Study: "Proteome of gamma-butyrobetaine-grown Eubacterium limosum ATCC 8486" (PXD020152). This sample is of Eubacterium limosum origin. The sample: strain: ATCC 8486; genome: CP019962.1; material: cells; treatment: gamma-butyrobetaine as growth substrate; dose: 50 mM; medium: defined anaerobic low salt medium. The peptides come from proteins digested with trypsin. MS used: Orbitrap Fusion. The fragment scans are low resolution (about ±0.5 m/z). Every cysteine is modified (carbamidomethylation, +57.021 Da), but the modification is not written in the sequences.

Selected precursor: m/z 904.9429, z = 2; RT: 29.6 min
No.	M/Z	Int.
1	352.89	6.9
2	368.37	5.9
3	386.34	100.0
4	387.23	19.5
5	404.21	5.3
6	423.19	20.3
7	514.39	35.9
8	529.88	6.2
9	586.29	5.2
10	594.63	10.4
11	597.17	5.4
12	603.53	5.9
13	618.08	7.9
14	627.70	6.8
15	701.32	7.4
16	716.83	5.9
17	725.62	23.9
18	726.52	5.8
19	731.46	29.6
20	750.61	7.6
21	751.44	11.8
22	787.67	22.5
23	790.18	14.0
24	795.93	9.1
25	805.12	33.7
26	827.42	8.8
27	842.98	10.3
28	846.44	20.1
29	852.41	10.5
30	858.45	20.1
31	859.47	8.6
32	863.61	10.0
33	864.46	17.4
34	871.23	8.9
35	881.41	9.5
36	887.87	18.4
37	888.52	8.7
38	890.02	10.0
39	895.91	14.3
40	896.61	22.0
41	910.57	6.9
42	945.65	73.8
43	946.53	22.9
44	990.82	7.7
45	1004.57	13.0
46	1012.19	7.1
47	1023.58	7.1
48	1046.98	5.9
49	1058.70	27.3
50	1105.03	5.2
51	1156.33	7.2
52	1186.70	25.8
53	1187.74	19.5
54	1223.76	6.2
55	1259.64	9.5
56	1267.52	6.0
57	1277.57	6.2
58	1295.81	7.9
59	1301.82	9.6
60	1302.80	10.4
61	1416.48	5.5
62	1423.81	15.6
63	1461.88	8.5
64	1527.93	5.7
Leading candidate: SLFCDQLSACLKPGGR (99%)
Explained intensity: 63%; Bonds covered: 11 of 15; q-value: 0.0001
Matched peaks: y4-H2O = 368.37; y4 = 386.34; y4 iso1 = 387.23; y5 = 514.39; y10++ = 529.88; y6 = 627.70; y13++ = 731.46; b6 = 751.44; y7 = 787.67; y14++ = 805.12; b7-H2O = 846.44; y8 = 858.45; y8 iso1 = 859.47; b7 = 864.46; p-H2O++ = 895.91; y9 = 945.65; y9 iso1 = 946.53; b9-H2O = 1004.57; y10 = 1058.70; y11 = 1186.70; y11 iso1 = 1187.74; b11-H2O = 1277.57; b11 = 1295.81; y12 = 1301.82; b12 = 1423.81; y13 = 1461.88